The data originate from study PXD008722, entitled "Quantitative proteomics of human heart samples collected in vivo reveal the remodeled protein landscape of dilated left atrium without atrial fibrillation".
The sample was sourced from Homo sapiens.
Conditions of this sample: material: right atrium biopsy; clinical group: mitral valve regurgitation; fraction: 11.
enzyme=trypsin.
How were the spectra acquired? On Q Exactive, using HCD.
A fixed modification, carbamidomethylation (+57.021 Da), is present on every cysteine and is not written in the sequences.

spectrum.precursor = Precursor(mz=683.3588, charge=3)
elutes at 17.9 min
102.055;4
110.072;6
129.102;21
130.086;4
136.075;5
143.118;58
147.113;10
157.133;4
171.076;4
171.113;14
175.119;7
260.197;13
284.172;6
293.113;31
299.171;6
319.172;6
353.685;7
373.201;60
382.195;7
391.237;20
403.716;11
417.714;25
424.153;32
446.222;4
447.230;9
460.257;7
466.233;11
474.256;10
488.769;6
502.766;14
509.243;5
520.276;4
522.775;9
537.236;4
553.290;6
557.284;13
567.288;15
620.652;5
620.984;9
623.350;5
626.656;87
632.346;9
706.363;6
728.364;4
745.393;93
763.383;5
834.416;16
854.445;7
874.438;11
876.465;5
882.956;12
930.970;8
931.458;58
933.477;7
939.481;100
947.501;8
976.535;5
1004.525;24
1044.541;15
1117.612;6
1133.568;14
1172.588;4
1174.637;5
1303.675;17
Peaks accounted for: 175.12 -> y1; 319.17 -> y3; 447.23 -> y4; 632.35 -> y6; 745.39 -> y7; 373.20 -> y7^2; 874.44 -> y8; 931.46 -> y9; 466.23 -> y9^2; 1044.54 -> y10; 522.78 -> y10^2; 854.45 -> y17^2; 882.96 -> y18^2; 939.48 -> y19^2; 626.66 -> y19^3; 171.11 -> b2; 876.47 -> b9; 1004.53 -> b11; 502.77 -> b11^2; 1117.61 -> b12; 1174.64 -> b13; 1303.68 -> b14; 728.36 -> y7-NH3; 930.97 -> y19-NH3^2; 143.12 -> a2; 976.54 -> a11; 171.08 -> int P[+15.9949]G; 299.17 -> int P[+15.9949]GK; 102.06 -> imm. E
Likeliest peptide: GLP[+15.9949]GPRGPQGALGEP[+15.9949]GKQGSR [0.90]
Modifications: oxidation on P3 and oxidation on P15 | Elemental formula: C85H142N30O29 | Precursor mass error: -0.6 ppm | Explained intensity: 65% | Bonds covered: 12 of 20 | Protein match: Collagen alpha-2(VI) chain (COL6A2, P12110) | Precursor neutral mass: 2047.055 Da